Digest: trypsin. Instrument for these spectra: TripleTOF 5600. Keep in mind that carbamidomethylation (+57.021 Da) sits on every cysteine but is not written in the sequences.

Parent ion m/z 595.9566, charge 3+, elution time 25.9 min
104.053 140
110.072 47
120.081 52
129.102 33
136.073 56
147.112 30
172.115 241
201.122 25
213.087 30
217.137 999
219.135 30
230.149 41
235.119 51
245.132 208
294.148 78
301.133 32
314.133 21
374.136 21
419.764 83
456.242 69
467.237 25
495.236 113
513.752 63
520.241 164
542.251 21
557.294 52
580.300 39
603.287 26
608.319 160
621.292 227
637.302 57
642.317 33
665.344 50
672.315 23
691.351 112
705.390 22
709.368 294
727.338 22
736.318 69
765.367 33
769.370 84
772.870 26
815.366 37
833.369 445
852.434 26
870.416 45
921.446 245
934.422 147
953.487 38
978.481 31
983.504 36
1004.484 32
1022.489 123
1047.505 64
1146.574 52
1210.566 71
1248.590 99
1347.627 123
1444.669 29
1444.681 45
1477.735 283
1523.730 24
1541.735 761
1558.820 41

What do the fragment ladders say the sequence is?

From precursor m/z 595.9566 and charge 3+, the neutral mass comes to 1784.848 Da.

For the y series, read from the C-terminus and start from water plus a proton (19.018):
y1 147.112: +128.094 = K
y2 294.148: +147.036 = M(+15.99)
y4 520.241: +226.093 = tentatively E + P, order unknown
y5 621.292: +101.051 = T
y6 736.318: +115.026 = D
y7 833.369: +97.051 = P
y8 934.422: +101.053 = T
y9 1047.505: +113.083 = L/I
y10 1210.566: +163.061 = Y
y11 1347.627: +137.061 = H
y12 1444.681: +97.054 = P
y13 1541.735: +97.054 = P
The last y ion falls 244.12 short of MH+, which corresponds to tentatively F + P, or L/I + M, order unknown

b ions read from the N-terminal end; the starting point is a proton (1.007):
b2 245.132: +244.125 = tentatively F + P, or L/I + M, order unknown
b ion 852.434: +607.302 = unidentified residues
b ion 953.487: +101.053 = T

Combined: [gap 244.125]PPHYLTPDT[gap 226.093]M[Oxidation]K. These steps give only the mass of each gap. Each L may be isoleucine.

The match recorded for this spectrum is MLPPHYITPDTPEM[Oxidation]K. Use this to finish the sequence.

Gap 244.125 -> ML (244.125)
Gap 226.093 -> PE (226.095)
Total: 1784.848 Da calculated, 1784.848 Da from the precursor.

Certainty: firm
Interpreted peaks:
ion	m/z
imm. M	104.05
imm. H	110.07
y1-H2O	129.10
imm. Y	136.07
y1	147.11
int(PD)	213.09
a2	217.14
y2-CH4SO	230.15
int(PH)	235.12
b2	245.13
y2	294.15
int(TPD)	314.13
int(PEM[Oxidation])	374.14
y4-CH4SO	456.24
int(PPHY)	495.24
y4	520.24
y5-CH4SO	557.29
y5-H2O	603.29
int(PPHYI)	608.32
y5	621.29
int(PPHYIT)	709.37
y6	736.32
y7-CH4SO	769.37
y7-H2O	815.37
y7	833.37
b7	852.43
y8-CH4SO	870.42
y8	934.42
b8	953.49
y9-CH4SO	983.50
y9	1047.51
y10-CH4SO	1146.57
y10	1210.57
b11-H2O	1248.59
y11	1347.63
y12	1444.68
y13-CH4SO	1477.74
y13-H2O	1523.73
y13	1541.74